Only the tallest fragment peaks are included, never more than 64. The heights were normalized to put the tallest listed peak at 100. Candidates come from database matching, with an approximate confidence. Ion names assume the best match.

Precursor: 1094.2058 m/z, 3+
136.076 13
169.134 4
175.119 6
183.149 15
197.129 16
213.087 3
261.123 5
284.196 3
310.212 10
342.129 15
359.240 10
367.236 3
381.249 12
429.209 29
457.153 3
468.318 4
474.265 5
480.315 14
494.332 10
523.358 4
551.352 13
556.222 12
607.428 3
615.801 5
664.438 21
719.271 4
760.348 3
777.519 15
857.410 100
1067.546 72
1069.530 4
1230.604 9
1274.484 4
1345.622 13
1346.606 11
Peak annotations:
  136.076 imm. Y
  169.134 internal PV-CO
  175.119 y1
  197.129 internal PV
  213.087 internal DP
  261.123 internal YP
  284.196 b3
  310.212 internal IPV
  342.129 internal PDE
  359.240 y3
  367.236 internal GIPV
  381.249 b4
  429.209 y8^2
  457.153 internal DPDE
  474.265 y4
  480.315 b5
  494.332 internal PVIAI
  556.222 internal PDEVD
  615.801 y11^2
  664.438 b7
  760.348 y7
  777.519 b8
  857.410 y8
  1067.546 y10
  1230.604 y11
  1345.622 y12
Putative peptide: LGIPVIAILDTNC(cam)DPDEVDYPIPGNDDAIR, probability 0.90
Modified residues: carbamidomethylation on C13
Elemental formula: C143H226N36O50S
Calculated monoisotopic mass: 3279.5969 Da
Error: -0.4 ppm
Bond coverage: 13 of 29
Residues whose order the peaks leave open: L1-I3, I6-A7, L9-V18, P21-I22, G24-D26, A28-I29

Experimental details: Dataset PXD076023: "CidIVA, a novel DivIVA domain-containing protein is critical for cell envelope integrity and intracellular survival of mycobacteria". Digestion was done with trypsin. Precursors were fragmented using HCD; instrument: orbitrap.